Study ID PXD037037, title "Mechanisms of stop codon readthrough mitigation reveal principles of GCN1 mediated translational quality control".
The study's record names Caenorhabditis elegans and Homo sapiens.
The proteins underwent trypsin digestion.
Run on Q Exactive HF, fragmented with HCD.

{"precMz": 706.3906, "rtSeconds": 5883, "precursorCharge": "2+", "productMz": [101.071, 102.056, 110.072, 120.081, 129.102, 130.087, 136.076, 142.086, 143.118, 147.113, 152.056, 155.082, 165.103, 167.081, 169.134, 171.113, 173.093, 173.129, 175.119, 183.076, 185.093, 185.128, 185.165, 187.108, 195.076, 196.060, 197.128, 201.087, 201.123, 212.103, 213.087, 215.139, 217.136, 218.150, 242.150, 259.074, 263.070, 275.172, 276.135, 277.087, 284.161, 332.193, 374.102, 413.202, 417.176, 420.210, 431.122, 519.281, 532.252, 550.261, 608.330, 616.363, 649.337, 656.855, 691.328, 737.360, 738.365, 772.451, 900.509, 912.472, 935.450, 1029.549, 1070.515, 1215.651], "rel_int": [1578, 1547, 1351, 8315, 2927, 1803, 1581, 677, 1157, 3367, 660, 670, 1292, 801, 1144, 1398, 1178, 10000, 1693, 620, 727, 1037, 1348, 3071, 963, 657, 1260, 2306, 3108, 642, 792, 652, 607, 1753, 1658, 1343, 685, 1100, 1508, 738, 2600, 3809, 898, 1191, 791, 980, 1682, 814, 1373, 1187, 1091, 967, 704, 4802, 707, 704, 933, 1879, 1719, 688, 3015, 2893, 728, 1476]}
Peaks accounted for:
  101.071 Q immonium
  102.056 E immonium
  169.134 a(2)
  175.119 y(1)
  197.128 b(2)
  608.330 y(10)++
  616.363 y(5)
  656.855 y(11)++
  772.451 y(7)
  900.509 y(8)
  1029.549 y(9)
  1215.651 y(10)
Sequences that fit:
1. VPK[Carboxymethyl]EQGVAALWR 75%